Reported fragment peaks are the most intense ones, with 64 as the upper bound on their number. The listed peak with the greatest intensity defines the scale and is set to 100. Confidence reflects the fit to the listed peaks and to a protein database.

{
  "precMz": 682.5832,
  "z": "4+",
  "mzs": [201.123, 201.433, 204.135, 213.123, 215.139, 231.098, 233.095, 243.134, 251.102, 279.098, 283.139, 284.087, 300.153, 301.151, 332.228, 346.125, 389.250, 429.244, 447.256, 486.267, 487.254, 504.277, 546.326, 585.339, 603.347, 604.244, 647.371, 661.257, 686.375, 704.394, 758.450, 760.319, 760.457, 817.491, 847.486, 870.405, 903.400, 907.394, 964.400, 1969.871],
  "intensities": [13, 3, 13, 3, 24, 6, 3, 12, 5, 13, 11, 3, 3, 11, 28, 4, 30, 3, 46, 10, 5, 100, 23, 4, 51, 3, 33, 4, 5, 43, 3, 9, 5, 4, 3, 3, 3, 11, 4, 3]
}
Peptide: YDSTHGVFKGEITEDGSSLTVNGK(cm)K
Confidence in the match: 30%
Neutral mass: 2726.304 Da
Peak annotations:
504.277 → y4
603.347 → y5
704.394 → y6
215.139 → int. IT
201.123 → int. SL
279.098 → b2
243.134 → int. EI
907.394 → b8
486.267 → y4-18
760.319 → b7
231.098 → int. TE
251.102 → a2
487.254 → y4-17
346.125 → int. TED
661.257 → b6
903.400 → b17-18^2
300.153 → int. GEI

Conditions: The sample analysed here came from Verticillium dahliae JR2. Sample details: strain: JR2; material: mycelium; medium: potato dextrose medium; time: 5 days growth; extract: GFP-Trap pull-down eluate. The peptides result from digestion with trypsin. Data acquired on Q Exactive HF. Multiply charged fragments may be listed at their singly charged m/z, since the data were charge-deconvoluted.